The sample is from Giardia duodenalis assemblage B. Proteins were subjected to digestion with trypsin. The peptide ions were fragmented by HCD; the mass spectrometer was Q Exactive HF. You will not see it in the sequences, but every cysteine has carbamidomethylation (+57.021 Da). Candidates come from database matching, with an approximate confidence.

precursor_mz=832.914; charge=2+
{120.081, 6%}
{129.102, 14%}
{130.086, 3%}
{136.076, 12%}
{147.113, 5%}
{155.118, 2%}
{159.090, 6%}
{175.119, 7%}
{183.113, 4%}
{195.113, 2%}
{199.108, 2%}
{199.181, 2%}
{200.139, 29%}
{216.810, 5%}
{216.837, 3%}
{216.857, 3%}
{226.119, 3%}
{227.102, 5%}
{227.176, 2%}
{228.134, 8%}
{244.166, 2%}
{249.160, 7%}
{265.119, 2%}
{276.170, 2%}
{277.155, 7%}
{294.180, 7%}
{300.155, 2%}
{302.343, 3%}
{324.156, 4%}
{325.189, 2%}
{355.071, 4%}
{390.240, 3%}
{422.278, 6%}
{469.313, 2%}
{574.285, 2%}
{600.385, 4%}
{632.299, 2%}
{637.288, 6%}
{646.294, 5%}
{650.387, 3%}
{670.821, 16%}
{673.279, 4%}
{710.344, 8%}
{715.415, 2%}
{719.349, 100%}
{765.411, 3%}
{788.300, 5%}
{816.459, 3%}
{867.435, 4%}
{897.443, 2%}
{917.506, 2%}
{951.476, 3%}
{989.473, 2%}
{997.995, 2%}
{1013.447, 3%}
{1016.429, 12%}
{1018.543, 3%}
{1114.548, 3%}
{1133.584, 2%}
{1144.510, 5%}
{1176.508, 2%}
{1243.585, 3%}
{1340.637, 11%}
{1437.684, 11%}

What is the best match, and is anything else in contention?
- NIPPEYADDLDKFK - 99%

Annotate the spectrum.
y1 +K at 147.113; y2 +F at 294.180; y3 +K at 422.278; y5 +LD at 650.387; y6 +D at 765.411; y8 +AD at 951.476; y9 +Y at 1114.548; y10 +E at 1243.585; y11 +P at 1340.637; y11^2 at 670.821; y12 +P at 1437.684; y12^2 at 719.349; b2 +NI at 228.134; b3 +P at 325.189; y1-H2O at 129.102; y1-NH3 at 130.086; y2-H2O at 276.170; y2-NH3 at 277.155; y12-H2O^2 at 710.344; a2 at 200.139; int(PP) at 195.113; int(PE-CO) at 199.108; int(PE) at 227.102; int(PPE) at 324.156; int(PPEYAD) at 673.279; immonium F at 120.081; immonium Y at 136.076